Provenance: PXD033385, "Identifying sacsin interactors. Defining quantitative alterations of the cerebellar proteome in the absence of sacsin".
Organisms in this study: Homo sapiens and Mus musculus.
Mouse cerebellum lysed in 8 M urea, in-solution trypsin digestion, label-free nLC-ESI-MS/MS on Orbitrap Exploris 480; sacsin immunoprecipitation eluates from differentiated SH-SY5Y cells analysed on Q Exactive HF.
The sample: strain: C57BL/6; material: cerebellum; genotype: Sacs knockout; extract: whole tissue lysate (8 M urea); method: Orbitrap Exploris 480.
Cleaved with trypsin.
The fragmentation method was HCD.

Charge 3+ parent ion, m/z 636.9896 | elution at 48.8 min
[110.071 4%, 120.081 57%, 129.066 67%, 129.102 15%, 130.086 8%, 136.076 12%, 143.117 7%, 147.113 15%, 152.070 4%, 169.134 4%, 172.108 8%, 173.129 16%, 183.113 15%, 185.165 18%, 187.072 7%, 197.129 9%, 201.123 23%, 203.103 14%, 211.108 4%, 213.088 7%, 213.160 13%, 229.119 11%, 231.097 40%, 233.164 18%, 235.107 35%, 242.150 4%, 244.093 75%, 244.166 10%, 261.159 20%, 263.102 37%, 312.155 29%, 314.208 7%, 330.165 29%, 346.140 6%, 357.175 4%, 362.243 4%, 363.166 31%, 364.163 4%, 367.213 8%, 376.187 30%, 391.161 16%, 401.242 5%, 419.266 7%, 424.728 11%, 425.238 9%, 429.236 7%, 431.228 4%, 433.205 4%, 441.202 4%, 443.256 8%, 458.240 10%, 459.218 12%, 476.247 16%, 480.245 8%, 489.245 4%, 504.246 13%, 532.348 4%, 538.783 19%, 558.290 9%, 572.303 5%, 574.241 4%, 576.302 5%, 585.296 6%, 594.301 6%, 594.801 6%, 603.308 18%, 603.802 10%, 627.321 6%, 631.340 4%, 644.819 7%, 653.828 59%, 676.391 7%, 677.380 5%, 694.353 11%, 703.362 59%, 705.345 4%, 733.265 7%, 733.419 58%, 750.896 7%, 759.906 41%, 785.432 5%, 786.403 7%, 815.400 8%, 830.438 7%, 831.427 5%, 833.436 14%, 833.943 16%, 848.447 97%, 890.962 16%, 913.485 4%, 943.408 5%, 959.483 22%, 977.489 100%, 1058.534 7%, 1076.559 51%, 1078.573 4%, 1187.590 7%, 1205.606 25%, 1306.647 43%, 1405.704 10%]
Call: no reliable match
Observed mass: 1907.947 Da